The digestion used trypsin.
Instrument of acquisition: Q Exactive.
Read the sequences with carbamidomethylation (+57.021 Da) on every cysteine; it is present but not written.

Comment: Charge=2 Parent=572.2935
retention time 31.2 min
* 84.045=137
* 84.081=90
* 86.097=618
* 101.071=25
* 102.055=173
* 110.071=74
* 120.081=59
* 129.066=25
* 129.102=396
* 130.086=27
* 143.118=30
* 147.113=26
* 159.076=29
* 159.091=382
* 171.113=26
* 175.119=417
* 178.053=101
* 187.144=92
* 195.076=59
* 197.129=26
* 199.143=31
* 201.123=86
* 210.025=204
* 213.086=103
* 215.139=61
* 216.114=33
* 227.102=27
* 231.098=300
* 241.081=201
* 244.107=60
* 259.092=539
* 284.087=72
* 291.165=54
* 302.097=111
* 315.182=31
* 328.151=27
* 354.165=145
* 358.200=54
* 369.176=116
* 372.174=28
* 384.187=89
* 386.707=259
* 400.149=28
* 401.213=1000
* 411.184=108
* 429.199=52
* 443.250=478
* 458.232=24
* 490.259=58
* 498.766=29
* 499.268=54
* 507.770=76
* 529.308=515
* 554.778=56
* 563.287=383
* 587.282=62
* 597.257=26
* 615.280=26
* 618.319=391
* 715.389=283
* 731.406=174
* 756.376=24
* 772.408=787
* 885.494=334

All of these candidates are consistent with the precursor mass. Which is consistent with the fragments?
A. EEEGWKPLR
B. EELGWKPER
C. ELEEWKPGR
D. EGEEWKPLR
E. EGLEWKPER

Answer: B (EELGWKPER). Matched ions (b and y): 5 for A, 14 for B, 5 for C, 2 for D and 8 for E.

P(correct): 99%
Labelled peaks: 84.045 imm E-H2O; 84.081 imm K-NH3; 86.097 imm L/I; 102.055 a1; 143.118 LG-CO internal; 159.091 imm W; 171.113 LG internal; 175.119 y1; 216.114 GW-CO internal; 227.102 PE internal; 231.098 a2; 241.081 b2-H2O; 244.107 GW internal; 259.092 b2; 315.182 WK internal; 354.165 b3-H2O; 358.200 y5(2+); 372.174 b3; 384.187 y3-NH3; 386.707 y6(2+); 401.213 y3; 411.184 b4-H2O; 429.199 b4; 443.250 y7(2+); 498.766 y8-H2O(2+); 507.770 y8(2+); 529.308 y4; 563.287 precursor-H2O(2+); 587.282 a5; 615.280 b5; 715.389 y5; 772.408 y6; 885.494 y7